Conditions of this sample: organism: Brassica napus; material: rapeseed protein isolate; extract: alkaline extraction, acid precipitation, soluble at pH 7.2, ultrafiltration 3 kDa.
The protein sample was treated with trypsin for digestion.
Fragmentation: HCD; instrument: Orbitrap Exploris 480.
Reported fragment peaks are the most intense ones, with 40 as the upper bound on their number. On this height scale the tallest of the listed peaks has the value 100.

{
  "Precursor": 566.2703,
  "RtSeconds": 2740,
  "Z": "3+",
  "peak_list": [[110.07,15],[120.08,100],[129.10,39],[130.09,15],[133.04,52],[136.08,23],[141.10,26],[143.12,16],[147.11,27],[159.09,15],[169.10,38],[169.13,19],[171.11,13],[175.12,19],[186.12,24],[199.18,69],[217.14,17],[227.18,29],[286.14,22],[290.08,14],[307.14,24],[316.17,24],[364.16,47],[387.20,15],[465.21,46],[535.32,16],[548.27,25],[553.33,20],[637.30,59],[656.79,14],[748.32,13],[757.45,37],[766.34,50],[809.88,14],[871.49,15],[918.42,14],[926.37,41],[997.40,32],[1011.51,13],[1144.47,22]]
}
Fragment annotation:
- 120.08: imm(F)
- 129.10: y1-H2O
- 130.09: y1-NH3
- 133.04: imm(C(cam))
- 141.10: int PA-CO
- 143.12: int IG-CO
- 147.11: y1
- 169.10: int PA
- 171.11: int IG
- 199.18: a2
- 227.18: b2
- 290.08: int C[Carbamidomethyl]E
- 307.14: y2
- 316.17: int PAF
- 364.16: y3
- 387.20: int PAFA
- 465.21: y4
- 535.32: b6-H2O
- 553.33: b6
- 637.30: y6
- 656.79: y12^2
- 748.32: y7-H2O
- 766.34: y7
- 926.37: y8
- 997.40: y9
- 1144.47: y10
Peptide call: IIGTPAFAC[Carbamidomethyl]EATTGC[Carbamidomethyl]K
Chance of being right: 99%
Modifications: carbamidomethylation on C9 and carbamidomethylation on C15
Error: -4.1 ppm
Matched intensity: 76%
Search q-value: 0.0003